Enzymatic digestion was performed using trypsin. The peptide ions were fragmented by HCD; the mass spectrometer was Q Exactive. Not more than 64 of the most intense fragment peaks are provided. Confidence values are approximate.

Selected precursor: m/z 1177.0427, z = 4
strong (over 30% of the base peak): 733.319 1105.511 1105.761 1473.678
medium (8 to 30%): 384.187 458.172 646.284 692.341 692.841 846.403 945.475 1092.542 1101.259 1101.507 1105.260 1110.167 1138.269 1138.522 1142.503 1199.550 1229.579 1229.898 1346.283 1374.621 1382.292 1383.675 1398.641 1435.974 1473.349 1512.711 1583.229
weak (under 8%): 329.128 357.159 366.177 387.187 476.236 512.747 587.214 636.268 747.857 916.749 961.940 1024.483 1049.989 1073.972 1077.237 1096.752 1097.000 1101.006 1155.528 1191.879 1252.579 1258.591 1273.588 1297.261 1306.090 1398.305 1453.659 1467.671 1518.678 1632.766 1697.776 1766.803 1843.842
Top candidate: no confident match
Neutral mass: 4704.142 Da